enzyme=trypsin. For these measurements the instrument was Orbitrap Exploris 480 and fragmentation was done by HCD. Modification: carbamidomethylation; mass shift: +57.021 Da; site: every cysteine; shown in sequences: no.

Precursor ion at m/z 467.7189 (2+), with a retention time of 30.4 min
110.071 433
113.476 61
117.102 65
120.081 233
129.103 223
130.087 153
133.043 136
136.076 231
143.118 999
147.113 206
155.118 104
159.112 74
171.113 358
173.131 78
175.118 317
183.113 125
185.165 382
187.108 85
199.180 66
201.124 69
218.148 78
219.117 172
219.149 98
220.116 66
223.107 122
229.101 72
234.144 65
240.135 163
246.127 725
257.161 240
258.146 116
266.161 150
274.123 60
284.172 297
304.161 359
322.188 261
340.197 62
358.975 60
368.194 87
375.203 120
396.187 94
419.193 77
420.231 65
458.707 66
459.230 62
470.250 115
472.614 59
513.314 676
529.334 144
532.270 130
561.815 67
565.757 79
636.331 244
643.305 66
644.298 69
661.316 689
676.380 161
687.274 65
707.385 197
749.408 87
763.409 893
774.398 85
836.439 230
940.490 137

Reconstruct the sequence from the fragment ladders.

Precursor m/z 467.7189 at 2+ works out to 933.423 Da neutral mass.

The y series goes from the C-terminus, and its starting value is water plus a proton (19.018):
y1 175.118: +156.100 = R
y2 304.161: +129.043 = E
y3 419.193: +115.032 = D
y4 532.270: +113.077 = L/I
y5 661.316: +129.046 = E
y6 774.398: +113.082 = L/I
Remaining mass between the last y ion and MH+: 160.03 = C(+57.02)

Match: CIELDER, calculated mass 933.423 Da. The mass differences alone cannot distinguish L from I.

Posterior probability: 99%
Identified fragments:
a1	133.043
y1	175.118
a2	246.127
b2	274.123
y2	304.161
y3	419.193
parent-H2O(2+)	458.707
y4	532.270
y5-H2O	643.305
y5-NH3	644.298
y5	661.316
y6	774.398